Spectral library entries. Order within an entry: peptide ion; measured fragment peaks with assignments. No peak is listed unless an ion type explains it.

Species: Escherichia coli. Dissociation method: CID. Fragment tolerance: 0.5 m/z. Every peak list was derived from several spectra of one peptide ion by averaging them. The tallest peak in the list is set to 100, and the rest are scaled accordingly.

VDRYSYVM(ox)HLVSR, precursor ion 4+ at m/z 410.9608
(361.30, 5) = y3
(379.90, 9) = y6++
(429.40, 13) = y7++
(474.30, 2) = y4
(476.50, 13) = y11+++
(510.90, 15) = y8++
(514.80, 100) = y12+++
(584.30, 4) = b9++
(611.40, 2) = y5
(621.40, 2) = b5
How sure: 0.99

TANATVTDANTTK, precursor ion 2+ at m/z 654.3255
(358.10, 12) = b4
(441.10, 8) = b5-H2O
(459.10, 8) = b5
(463.20, 11) = y4
(534.30, 13) = y5
(540.30, 31) = b6-H2O
(558.20, 17) = b6
(559.40, 42) = y11-H2O++
(568.30, 14) = y11++
(632.30, 6) = y6-NH3
(641.30, 5) = b7-H2O
(645.40, 49) = parent-H2O++
(733.30, 4) = y7-NH3
(750.30, 100) = y7
(751.30, 24) = y7 isotope
(774.20, 5) = b8
(849.40, 44) = y8
(850.40, 13) = y8 isotope
(932.40, 4) = y9-H2O
(950.40, 51) = y9
(951.40, 15) = y9 isotope
(1021.40, 11) = y10
(1022.50, 5) = y10 isotope
(1135.50, 10) = y11
(1136.50, 4) = y11 isotope
How sure: 0.99

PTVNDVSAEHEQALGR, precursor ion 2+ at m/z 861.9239
(345.10, 7) = y3
(416.30, 12) = y4
(509.10, 9) = b5-H2O
(527.10, 26) = b5
(544.20, 21) = y5
(599.10, 9) = y11++
(608.10, 9) = b6-H2O
(673.30, 24) = y6
(713.20, 22) = b7
(763.00, 43) = y14++
(810.30, 55) = y7
(811.30, 18) = y7 isotope
(813.50, 13) = y15++
(853.00, 61) = parent-H2O++
(921.30, 8) = y8-H2O
(939.30, 30) = y8
(940.30, 12) = y8 isotope
(1010.30, 35) = y9
(1011.30, 13) = y9 isotope
(1050.30, 13) = b10
(1051.30, 8) = b10 isotope
(1097.30, 100) = y10
(1098.30, 52) = y10 isotope
(1179.30, 18) = b11
(1180.30, 9) = b11 isotope
(1196.30, 51) = y11
(1197.40, 25) = y11 isotope
(1307.20, 10) = b12
(1311.30, 14) = y12
(1425.30, 12) = y13
(1491.30, 12) = b14
(1492.40, 10) = b14 isotope
How sure: 0.99